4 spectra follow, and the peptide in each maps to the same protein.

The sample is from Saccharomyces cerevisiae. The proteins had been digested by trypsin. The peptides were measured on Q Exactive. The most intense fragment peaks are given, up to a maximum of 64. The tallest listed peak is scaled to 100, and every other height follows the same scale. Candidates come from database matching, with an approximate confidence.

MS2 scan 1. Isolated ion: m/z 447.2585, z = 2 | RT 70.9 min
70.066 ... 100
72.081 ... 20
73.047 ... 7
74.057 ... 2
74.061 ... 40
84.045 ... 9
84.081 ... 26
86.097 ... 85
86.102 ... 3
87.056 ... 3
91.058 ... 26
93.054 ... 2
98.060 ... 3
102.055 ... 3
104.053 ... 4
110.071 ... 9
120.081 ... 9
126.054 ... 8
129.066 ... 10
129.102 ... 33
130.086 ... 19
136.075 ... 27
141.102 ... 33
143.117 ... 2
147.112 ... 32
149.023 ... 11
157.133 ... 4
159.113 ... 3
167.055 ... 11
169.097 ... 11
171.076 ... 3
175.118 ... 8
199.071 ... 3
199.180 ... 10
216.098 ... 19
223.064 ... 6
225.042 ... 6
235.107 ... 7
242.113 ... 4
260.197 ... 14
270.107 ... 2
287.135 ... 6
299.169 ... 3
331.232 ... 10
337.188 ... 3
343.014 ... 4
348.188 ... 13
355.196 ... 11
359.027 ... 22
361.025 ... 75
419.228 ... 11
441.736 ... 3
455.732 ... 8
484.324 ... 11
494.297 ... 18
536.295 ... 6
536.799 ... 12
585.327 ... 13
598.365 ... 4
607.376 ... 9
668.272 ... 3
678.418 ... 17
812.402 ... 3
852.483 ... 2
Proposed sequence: TNALYAIK (confidence 0.99)
Ions assigned:
70.066 ... 100 ?
72.081 ... 20 ?
73.047 ... 7 ?
74.057 ... 2 ?
74.061 ... 40 a1+
84.045 ... 9 ?
84.081 ... 26 Imm-K-NH3
86.097 ... 85 Imm-L/I
86.102 ... 3 ?
87.056 ... 3 Imm-N
91.058 ... 26 ?
93.054 ... 2 ?
98.060 ... 3 ?
102.055 ... 3 ?
104.053 ... 4 ?
110.071 ... 9 ?
120.081 ... 9 ?
126.054 ... 8 ?
129.066 ... 10 ?
129.102 ... 33 y1-H2O+
130.086 ... 19 y1-NH3+
136.075 ... 27 Imm-Y
141.102 ... 33 ?
143.117 ... 2 ?
147.112 ... 32 y1+
149.023 ... 11 ?
157.133 ... 4 ?
159.113 ... 3 ?
167.055 ... 11 ?
169.097 ... 11 ?
171.076 ... 3 ?
175.118 ... 8 ?
199.071 ... 3 b2-NH3+
199.180 ... 10 ?
216.098 ... 19 b2+
223.064 ... 6 ?
225.042 ... 6 ?
235.107 ... 7 ?
242.113 ... 4 ?
260.197 ... 14 y2+
270.107 ... 2 b3-NH3+
287.135 ... 6 b3+
299.169 ... 3 internal NAL
331.232 ... 10 y3+
337.188 ... 3 ?
343.014 ... 4 ?
348.188 ... 13 ?
355.196 ... 11 ?
359.027 ... 22 ?
361.025 ... 75 ?
419.228 ... 11 internal ALYA
441.736 ... 3 ?
455.732 ... 8 ?
484.324 ... 11 ?
494.297 ... 18 y4+
536.295 ... 6 ?
536.799 ... 12 ?
585.327 ... 13 ?
598.365 ... 4 ?
607.376 ... 9 y5+
668.272 ... 3 ?
678.418 ... 17 y6+
812.402 ... 3 ?
852.483 ... 2 ?

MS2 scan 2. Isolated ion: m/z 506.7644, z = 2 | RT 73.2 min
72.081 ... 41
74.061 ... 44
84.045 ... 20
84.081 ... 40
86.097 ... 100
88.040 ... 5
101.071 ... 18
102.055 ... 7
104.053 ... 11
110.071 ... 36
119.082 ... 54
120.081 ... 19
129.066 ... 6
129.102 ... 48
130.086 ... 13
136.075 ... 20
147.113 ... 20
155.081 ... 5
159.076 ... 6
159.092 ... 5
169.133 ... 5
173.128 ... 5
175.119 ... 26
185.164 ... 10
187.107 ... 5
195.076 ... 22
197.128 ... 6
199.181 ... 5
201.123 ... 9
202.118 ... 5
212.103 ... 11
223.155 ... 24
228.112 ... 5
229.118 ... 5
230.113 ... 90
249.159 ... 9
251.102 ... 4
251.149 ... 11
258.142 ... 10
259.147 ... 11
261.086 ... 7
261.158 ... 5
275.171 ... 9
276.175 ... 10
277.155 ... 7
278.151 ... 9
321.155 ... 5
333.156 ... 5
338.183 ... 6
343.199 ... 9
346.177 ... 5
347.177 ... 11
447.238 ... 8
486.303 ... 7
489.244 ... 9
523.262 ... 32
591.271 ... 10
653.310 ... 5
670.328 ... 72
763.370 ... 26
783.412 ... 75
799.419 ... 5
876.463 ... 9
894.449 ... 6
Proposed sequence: TQIFGQYR (confidence 0.99)
Ions assigned:
72.081 ... 41 ?
74.061 ... 44 a1+
84.045 ... 20 Imm-Q-NH3
84.081 ... 40 ?
86.097 ... 100 Imm-L/I
88.040 ... 5 ?
101.071 ... 18 Imm-Q
102.055 ... 7 ?
104.053 ... 11 ?
110.071 ... 36 ?
119.082 ... 54 ?
120.081 ... 19 Imm-F
129.066 ... 6 ?
129.102 ... 48 ?
130.086 ... 13 ?
136.075 ... 20 Imm-Y
147.113 ... 20 ?
155.081 ... 5 ?
159.076 ... 6 ?
159.092 ... 5 ?
169.133 ... 5 ?
173.128 ... 5 ?
175.119 ... 26 y1+
185.164 ... 10 ?
187.107 ... 5 ?
195.076 ... 22 ?
197.128 ... 6 ?
199.181 ... 5 ?
201.123 ... 9 ?
202.118 ... 5 a2+
212.103 ... 11 b2-H2O+
223.155 ... 24 ?
228.112 ... 5 ?
229.118 ... 5 ?
230.113 ... 90 b2+
249.159 ... 9 ?
251.102 ... 4 ?
251.149 ... 11 ?
258.142 ... 10 ?
259.147 ... 11 ?
261.086 ... 7 ?
261.158 ... 5 internal IF
275.171 ... 9 ?
276.175 ... 10 ?
277.155 ... 7 ?
278.151 ... 9 ?
321.155 ... 5 y2-NH3+
333.156 ... 5 internal FGQ
338.183 ... 6 y2+
343.199 ... 9 b3+
346.177 ... 5 ?
347.177 ... 11 ?
447.238 ... 8 ?
486.303 ... 7 ?
489.244 ... 9 ?
523.262 ... 32 y4+
591.271 ... 10 ?
653.310 ... 5 ?
670.328 ... 72 y5+
763.370 ... 26 ?
783.412 ... 75 y6+
799.419 ... 5 ?
876.463 ... 9 ?
894.449 ... 6 y7-NH3+

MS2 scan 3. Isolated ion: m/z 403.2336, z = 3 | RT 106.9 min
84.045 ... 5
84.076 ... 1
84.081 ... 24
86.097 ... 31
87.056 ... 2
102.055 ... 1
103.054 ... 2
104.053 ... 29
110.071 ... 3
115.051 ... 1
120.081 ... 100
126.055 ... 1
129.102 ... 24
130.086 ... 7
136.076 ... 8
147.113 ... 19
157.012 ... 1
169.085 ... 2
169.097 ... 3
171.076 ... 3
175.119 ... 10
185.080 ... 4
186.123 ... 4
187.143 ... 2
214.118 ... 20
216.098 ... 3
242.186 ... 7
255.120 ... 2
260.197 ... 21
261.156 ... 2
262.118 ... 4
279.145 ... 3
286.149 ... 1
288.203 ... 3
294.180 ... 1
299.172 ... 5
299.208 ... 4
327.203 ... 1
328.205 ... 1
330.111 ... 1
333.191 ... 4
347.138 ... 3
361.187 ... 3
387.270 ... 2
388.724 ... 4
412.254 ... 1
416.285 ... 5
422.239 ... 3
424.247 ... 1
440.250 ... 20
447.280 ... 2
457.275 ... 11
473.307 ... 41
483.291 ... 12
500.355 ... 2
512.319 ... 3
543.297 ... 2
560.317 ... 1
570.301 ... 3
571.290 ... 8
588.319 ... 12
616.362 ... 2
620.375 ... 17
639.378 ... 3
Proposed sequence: KLTNMFGGVLK (confidence 0.99)
Ions assigned:
84.045 ... 5 ?
84.076 ... 1 ?
84.081 ... 24 Imm-K-NH3
86.097 ... 31 Imm-L/I
87.056 ... 2 Imm-N
102.055 ... 1 ?
103.054 ... 2 ?
104.053 ... 29 Imm-M
110.071 ... 3 ?
115.051 ... 1 internal GG
120.081 ... 100 Imm-F
126.055 ... 1 ?
129.102 ... 24 y1-H2O+
130.086 ... 7 y1-NH3+
136.076 ... 8 ?
147.113 ... 19 y1+
157.012 ... 1 ?
169.085 ... 2 ?
169.097 ... 3 ?
171.076 ... 3 ?
175.119 ... 10 ?
185.080 ... 4 ?
186.123 ... 4 ?
187.143 ... 2 ?
214.118 ... 20 internal GGV
216.098 ... 3 internal TN
242.186 ... 7 b2+
255.120 ... 2 ?
260.197 ... 21 y2+
261.156 ... 2 ?
262.118 ... 4 internal FGG
279.145 ... 3 ?
286.149 ... 1 b5-NH3++
288.203 ... 3 ?
294.180 ... 1 ?
299.172 ... 5 ?
299.208 ... 4 ?
327.203 ... 1 internal GGVL
328.205 ... 1 ?
330.111 ... 1 ?
333.191 ... 4 ?
347.138 ... 3 internal TNM
361.187 ... 3 internal FGGV
387.270 ... 2 ?
388.724 ... 4 ?
412.254 ... 1 ?
416.285 ... 5 y4+
422.239 ... 3 ?
424.247 ... 1 ?
440.250 ... 20 b4-NH3+
447.280 ... 2 ?
457.275 ... 11 b4+
473.307 ... 41 y5+
483.291 ... 12 ?
500.355 ... 2 ?
512.319 ... 3 ?
543.297 ... 2 ?
560.317 ... 1 a5+
570.301 ... 3 b5-H2O+
571.290 ... 8 b5-NH3+
588.319 ... 12 b5+
616.362 ... 2 ?
620.375 ... 17 y6+
639.378 ... 3 ?

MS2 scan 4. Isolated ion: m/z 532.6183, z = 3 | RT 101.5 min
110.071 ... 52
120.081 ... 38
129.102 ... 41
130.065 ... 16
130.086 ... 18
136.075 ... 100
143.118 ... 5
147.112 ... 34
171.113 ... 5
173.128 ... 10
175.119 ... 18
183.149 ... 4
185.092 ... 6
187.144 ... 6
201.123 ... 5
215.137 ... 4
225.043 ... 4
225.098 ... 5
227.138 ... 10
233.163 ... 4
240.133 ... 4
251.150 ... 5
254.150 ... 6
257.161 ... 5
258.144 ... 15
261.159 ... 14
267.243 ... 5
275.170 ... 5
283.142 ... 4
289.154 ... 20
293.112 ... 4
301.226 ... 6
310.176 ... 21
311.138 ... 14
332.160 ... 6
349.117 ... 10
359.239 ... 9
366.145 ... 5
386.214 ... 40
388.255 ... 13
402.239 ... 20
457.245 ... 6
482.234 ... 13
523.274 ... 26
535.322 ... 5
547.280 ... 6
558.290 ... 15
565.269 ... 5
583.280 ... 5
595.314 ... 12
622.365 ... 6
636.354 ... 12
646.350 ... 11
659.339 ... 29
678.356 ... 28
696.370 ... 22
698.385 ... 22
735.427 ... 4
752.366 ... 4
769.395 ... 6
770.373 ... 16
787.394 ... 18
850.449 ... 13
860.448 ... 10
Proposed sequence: LSSHGITLQTTFYK (confidence 0.99)
Ions assigned:
110.071 ... 52 Imm-H
120.081 ... 38 Imm-F
129.102 ... 41 y1-H2O+
130.065 ... 16 ?
130.086 ... 18 y1-NH3+
136.075 ... 100 Imm-Y
143.118 ... 5 internal GI-CO
147.112 ... 34 y1+
171.113 ... 5 internal GI
173.128 ... 10 a2+
175.119 ... 18 ?
183.149 ... 4 ?
185.092 ... 6 ?
187.144 ... 6 internal IT-CO
201.123 ... 5 b2+
215.137 ... 4 internal IT
225.043 ... 4 ?
225.098 ... 5 internal SH
227.138 ... 10 ?
233.163 ... 4 ?
240.133 ... 4 ?
251.150 ... 5 ?
254.150 ... 6 ?
257.161 ... 5 ?
258.144 ... 15 ?
261.159 ... 14 ?
267.243 ... 5 ?
275.170 ... 5 ?
283.142 ... 4 internal FY-CO
289.154 ... 20 b6-H2O++
293.112 ... 4 ?
301.226 ... 6 ?
310.176 ... 21 y2+
311.138 ... 14 internal FY
332.160 ... 6 ?
349.117 ... 10 ?
359.239 ... 9 ?
366.145 ... 5 ?
386.214 ... 40 ?
388.255 ... 13 ?
402.239 ... 20 ?
457.245 ... 6 y3+
482.234 ... 13 b5+
523.274 ... 26 ?
535.322 ... 5 ?
547.280 ... 6 ?
558.290 ... 15 y4+
565.269 ... 5 ?
583.280 ... 5 ?
595.314 ... 12 b6+
622.365 ... 6 ?
636.354 ... 12 ?
646.350 ... 11 ?
659.339 ... 29 y5+
678.356 ... 28 b7-H2O+
696.370 ... 22 b7+
698.385 ... 22 ?
735.427 ... 4 ?
752.366 ... 4 ?
769.395 ... 6 y6-H2O+
770.373 ... 16 y6-NH3+
787.394 ... 18 y6+
850.449 ... 13 ?
860.448 ... 10 ?

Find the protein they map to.
tRNA (guanosine(18)-2'-O)-methyltransferase (TRM3, Q07527).

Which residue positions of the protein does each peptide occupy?
LSSHGITLQTTFYK (302-315), TNALYAIK (990-997), TQIFGQYR (1170-1177), KLTNMFGGVLK (1191-1201).

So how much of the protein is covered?
The peptides include 41 of the 1436 residues of the protein (3%).